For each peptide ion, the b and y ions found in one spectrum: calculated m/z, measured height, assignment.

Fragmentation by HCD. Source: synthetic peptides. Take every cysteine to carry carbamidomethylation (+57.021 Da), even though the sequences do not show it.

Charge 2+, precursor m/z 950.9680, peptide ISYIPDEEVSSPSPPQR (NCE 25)
175.119, 1.00 [y1]
201.123, 2.00 [b2]
364.187, 47.00 [b3]
400.230, 1.00 [y3]
477.271, 20.00 [b4]
497.283, 10.00 [y4]
584.315, 1.00 [y5]
681.368, 16.00 [y6]
712.836, 50.98 [y13^2+]
768.400, 9.00 [y7]
769.378, 12.00 [y14^2+]
818.393, 1.00 [b7]
850.910, 2.00 [y15^2+]
855.432, 15.00 [y8]
947.436, 2.00 [b8]
954.500, 6.00 [y9]
1046.504, 2.00 [b9]
1083.543, 5.00 [y10]
1212.585, 3.00 [y11]
1327.612, 3.00 [y12]
1404.653, 1.00 [b13]
1424.665, 100.00 [y13]
1537.749, 2.00 [y14]

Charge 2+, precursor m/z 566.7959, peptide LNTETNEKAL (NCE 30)
132.102, 29.00 [y1]
203.139, 30.00 [y2]
228.134, 38.99 [b2]
329.182, 47.00 [b3]
331.234, 31.01 [y3]
453.232, 22.00 [y8^2+]
458.225, 9.00 [b4]
460.277, 12.00 [y4]
501.249, 9.00 [b9^2+]
559.272, 6.00 [b5]
574.320, 22.00 [y5]
673.315, 14.00 [b6]
675.367, 74.02 [y6]
802.358, 7.00 [b7]
804.410, 75.00 [y7]
905.457, 100.00 [y8]
930.453, 8.00 [b8]
1001.490, 25.00 [b9]

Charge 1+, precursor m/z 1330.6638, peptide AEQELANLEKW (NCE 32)
201.087, 13.00 [b2]
329.146, 36.01 [b3]
333.192, 49.00 [y2]
458.188, 100.00 [b4]
462.235, 13.00 [y3]
571.272, 71.00 [b5]
575.319, 20.00 [y4]
642.309, 64.99 [b6]
689.362, 52.98 [y5]
756.352, 36.01 [b7]
760.399, 45.00 [y6]
869.436, 83.98 [b8]
873.483, 27.00 [y7]
998.479, 24.00 [b9]
1002.525, 9.00 [y8]

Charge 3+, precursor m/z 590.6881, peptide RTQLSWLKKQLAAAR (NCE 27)
175.119, 26.39 [y1]
246.156, 5.55 [y2]
317.193, 8.33 [y3]
379.238, 44.43 [y7^2+]
386.215, 2.78 [b3]
386.709, 4.17 [b6^2+]
388.230, 30.57 [y4]
443.285, 31.93 [y8^2+]
499.299, 9.72 [b4]
499.827, 12.50 [y9^2+]
501.314, 40.28 [y5]
571.346, 66.65 [b9^2+]
586.331, 19.45 [b5]
592.867, 2.78 [y10^2+]
629.373, 100.00 [y6]
636.383, 5.55 [y11^2+]
691.917, 19.45 [b11^2+]
692.925, 4.17 [y12^2+]
727.436, 9.72 [b12^2+]
757.468, 68.07 [y7]
772.410, 38.89 [b6]
798.473, 11.11 [b14^2+]
807.478, 5.55 [y14^2+]
885.494, 65.28 [b7]
998.647, 4.17 [y9]
1013.589, 33.33 [b8]
1141.684, 2.78 [b9]

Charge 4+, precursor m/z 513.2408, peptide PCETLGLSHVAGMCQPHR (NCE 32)
175.119, 31.01 [y1]
205.119, 14.00 [y3^2+]
258.091, 16.00 [b2]
312.178, 14.00 [y2]
349.164, 4.00 [y5^2+]
387.133, 10.00 [b3]
398.187, 8.00 [y10^3+]
409.231, 100.00 [y3]
414.684, 3.00 [y6^2+]
443.195, 8.00 [y7^2+]
478.713, 18.99 [y8^2+]
488.181, 7.00 [b4]
498.234, 25.00 [b9^2+]
521.594, 3.00 [y14^3+]
528.247, 6.00 [y9^2+]
537.289, 14.00 [y4]
547.769, 10.00 [b10^2+]
555.277, 2.00 [y15^3+]
596.777, 9.00 [y10^2+]
598.291, 3.00 [y16^3+]
601.265, 2.00 [b5]
611.798, 38.99 [b12^2+]
640.293, 11.00 [y11^2+]
651.634, 3.00 [y17^3+]
658.286, 6.00 [b6]
677.318, 7.00 [b13^2+]
697.320, 15.00 [y5]
725.346, 16.00 [y13^2+]
757.333, 3.00 [b14^2+]
771.371, 4.00 [b7]
781.888, 6.00 [y14^2+]
832.411, 9.00 [y15^2+]
858.403, 2.00 [b8]
885.382, 11.00 [y7]
956.419, 16.00 [y8]
995.461, 2.00 [b9]
1055.487, 5.00 [y9]
1094.530, 2.00 [b10]
1222.589, 2.00 [b12]

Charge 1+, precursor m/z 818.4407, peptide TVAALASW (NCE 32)
201.123, 31.01 [b2]
205.097, 18.01 [y1]
272.160, 85.01 [b3]
292.129, 36.01 [y2]
343.198, 100.00 [b4]
363.166, 7.00 [y3]
456.282, 22.00 [b5]
476.250, 4.00 [y4]
527.319, 9.00 [b6]
614.351, 4.00 [b7]

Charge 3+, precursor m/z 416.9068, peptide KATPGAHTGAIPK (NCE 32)
147.113, 18.01 [y1]
200.139, 6.00 [b2]
244.166, 100.00 [y2]
301.187, 4.00 [b3]
332.182, 5.00 [b7^2+]
357.250, 3.00 [y3]
362.211, 5.00 [y7^2+]
382.706, 3.00 [b8^2+]
397.730, 2.00 [y8^2+]
411.217, 18.01 [b9^2+]
426.240, 5.00 [y9^2+]
446.735, 30.00 [b10^2+]
455.261, 1.00 [b5]
474.767, 36.01 [y10^2+]
485.308, 7.00 [y5]
503.277, 4.00 [b11^2+]
525.291, 5.00 [y11^2+]
526.298, 9.00 [b6]
551.804, 3.00 [b12^2+]
586.356, 11.00 [y6]
663.357, 2.00 [b7]
723.415, 4.00 [y7]
794.452, 1.00 [y8]
851.473, 4.00 [y9]
892.464, 6.00 [b10]
948.526, 5.00 [y10]

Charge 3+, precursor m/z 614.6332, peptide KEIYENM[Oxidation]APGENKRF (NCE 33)
258.145, 16.33 [b2]
332.171, 2.04 [b5^2+]
371.229, 17.35 [b3]
389.193, 4.08 [b6^2+]
424.225, 3.06 [y7^2+]
459.743, 41.83 [y8^2+]
462.710, 5.10 [b7^2+]
533.261, 5.10 [y9^2+]
534.292, 12.24 [b4]
590.282, 5.10 [y10^2+]
654.804, 6.12 [y11^2+]
663.335, 15.31 [b5]
736.335, 8.17 [y12^2+]
777.378, 22.45 [b6]
792.877, 4.08 [y13^2+]
847.442, 3.06 [y7]
918.479, 100.00 [y8]
924.413, 3.06 [b7]
1065.515, 3.06 [y9]
1179.557, 2.04 [y10]

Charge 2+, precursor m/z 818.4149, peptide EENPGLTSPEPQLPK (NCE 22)
244.166, 41.67 [y2]
259.092, 6.25 [b2]
357.250, 6.25 [y3]
373.135, 20.84 [b3]
527.210, 4.17 [b5]
582.361, 16.66 [y5]
632.351, 100.00 [y12^2+]
640.294, 22.91 [b6]
689.372, 37.50 [y13^2+]
741.341, 16.66 [b7]
808.456, 43.75 [y7]
828.373, 10.42 [b8]
895.488, 47.92 [y8]
996.536, 56.25 [y9]
1054.469, 6.25 [b10]
1109.620, 6.25 [y10]
1166.642, 4.17 [y11]
1263.694, 35.42 [y12]
1392.664, 14.59 [b13]

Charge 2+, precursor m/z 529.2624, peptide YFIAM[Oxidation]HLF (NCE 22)
166.086, 28.00 [y1]
279.170, 11.00 [y2]
311.139, 71.00 [b2]
374.197, 8.00 [y6^2+]
416.229, 3.00 [y3]
424.223, 9.00 [b3]
446.723, 8.00 [b7^2+]
447.731, 8.00 [y7^2+]
495.260, 3.00 [b4]
563.265, 9.00 [y4]
634.302, 45.00 [y5]
747.386, 100.00 [y6]
779.354, 5.00 [b6]
894.454, 15.00 [y7]

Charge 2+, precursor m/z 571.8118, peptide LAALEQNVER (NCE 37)
175.119, 26.00 [y1]
185.128, 100.00 [b2]
256.166, 43.99 [b3]
304.162, 13.00 [y2]
369.250, 2.00 [b4]
403.230, 7.00 [y3]
444.233, 1.00 [y7^2+]
517.273, 20.00 [y4]
645.331, 49.00 [y5]
774.374, 85.99 [y6]
887.458, 42.99 [y7]
958.495, 68.99 [y8]
1029.532, 31.01 [y9]

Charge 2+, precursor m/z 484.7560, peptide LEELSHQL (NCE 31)
132.102, 16.66 [y1]
243.134, 100.00 [b2]
260.160, 13.64 [y2]
372.177, 16.66 [b3]
397.219, 37.89 [y3]
419.209, 7.57 [b7^2+]
484.251, 50.00 [y4]
485.261, 10.61 [b4]
597.336, 19.70 [y5]
709.352, 18.18 [b6]
726.378, 69.68 [y6]
837.410, 18.18 [b7]
855.421, 42.43 [y7]

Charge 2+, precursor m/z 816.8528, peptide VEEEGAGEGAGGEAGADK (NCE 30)
147.113, 4.00 [y1]
229.118, 66.99 [b2]
262.140, 10.00 [y2]
333.177, 5.00 [y3]
358.161, 28.00 [b3]
390.198, 26.00 [y4]
461.235, 30.00 [y5]
487.203, 3.00 [b4]
509.725, 2.00 [y12^2+]
544.225, 3.00 [b5]
590.278, 8.00 [y6]
615.262, 3.00 [b6]
647.299, 17.00 [y7]
672.284, 3.00 [b7]
704.321, 45.00 [y8]
775.358, 18.01 [y9]
832.380, 91.99 [y10]
961.422, 23.00 [y11]
1018.444, 100.00 [y12]
1089.481, 24.00 [y13]
1146.502, 56.98 [y14]
1275.545, 20.00 [y15]
1404.587, 14.00 [y16]

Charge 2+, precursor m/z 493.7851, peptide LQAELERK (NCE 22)
147.113, 3.00 [y1]
242.150, 54.98 [b2]
303.214, 11.00 [y2]
313.187, 11.00 [b3]
373.214, 7.00 [y6^2+]
420.732, 2.00 [b7^2+]
432.257, 5.00 [y3]
437.243, 26.00 [y7^2+]
442.230, 5.00 [b4]
545.341, 10.00 [y4]
555.314, 2.00 [b5]
674.383, 16.00 [y5]
684.356, 5.00 [b6]
745.420, 100.00 [y6]
840.457, 4.00 [b7]
873.479, 3.00 [y7]